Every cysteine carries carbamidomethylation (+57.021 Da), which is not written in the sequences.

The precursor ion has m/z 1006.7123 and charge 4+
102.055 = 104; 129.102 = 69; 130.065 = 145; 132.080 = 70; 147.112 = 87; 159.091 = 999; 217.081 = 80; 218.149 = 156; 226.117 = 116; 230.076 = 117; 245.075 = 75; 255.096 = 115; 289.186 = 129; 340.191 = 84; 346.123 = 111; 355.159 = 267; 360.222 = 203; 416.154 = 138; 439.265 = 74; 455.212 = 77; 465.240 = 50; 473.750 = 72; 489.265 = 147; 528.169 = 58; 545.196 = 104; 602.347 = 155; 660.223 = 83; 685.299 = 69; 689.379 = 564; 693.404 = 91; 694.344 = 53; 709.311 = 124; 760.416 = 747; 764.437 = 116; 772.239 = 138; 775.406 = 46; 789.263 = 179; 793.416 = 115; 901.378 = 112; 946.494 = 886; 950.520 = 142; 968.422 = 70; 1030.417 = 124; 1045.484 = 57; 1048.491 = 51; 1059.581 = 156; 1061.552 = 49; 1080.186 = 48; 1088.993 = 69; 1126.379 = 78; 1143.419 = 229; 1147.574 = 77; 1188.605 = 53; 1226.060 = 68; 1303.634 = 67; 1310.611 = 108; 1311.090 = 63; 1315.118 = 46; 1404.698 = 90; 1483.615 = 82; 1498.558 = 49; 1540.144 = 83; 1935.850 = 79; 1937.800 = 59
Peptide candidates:
1. DNWEDEPQEPQEPNKVPLEDTETDELWASLEAAAK (prob. 0.99)
Mods: none
Calculated mass: 4022.8181 Da
Mass error: +0.5 ppm
Share of listed intensity explained: 75%
Taxon: Homo sapiens
Order taken from the database: D1-N2, P7-E9, P10-V16, P17-E22, D24-E25
Marked peaks: E immonium at 102.055, y1-18 at 129.102, y1 at 147.112, W immonium at 159.091, int(DT) at 217.081, y2 at 218.149, int(PQ) at 226.117, b2 at 230.076, int(ED) at 245.075, y3 at 289.186, int(EDT) at 346.123, int(EPQ) at 355.159, y4 at 360.222, b3 at 416.154, int(PNKV) at 439.265, int(PLED) at 455.212, y9-17^2 at 465.240, y9^2 at 473.750, y5 at 489.265, b4-17 at 528.169, b4 at 545.196, y6 at 602.347, b5 at 660.223, int(PLEDTE) at 685.299, y7 at 689.379, y13-17^2 at 694.344, int(PQEPQE) at 709.311, y8 at 760.416, b6-17 at 772.239, b6 at 789.263, y9 at 946.494, b16^2 at 968.422, y10 at 1059.581, b9 at 1143.419, y12 at 1303.634, y13 at 1404.698

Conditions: Origin (species): Homo sapiens. Sample conditions: extract: whole proteome; method: triplex SILAC (light/medium/heavy), basic reversed-phase fractionation, Q Exactive; silac mix: light lenalidomide 1 uM, medium lenalidomide 10 uM, heavy DMSO; fraction: 18. The protein sample was treated with trypsin for digestion. The technique used to fragment the peptides was HCD.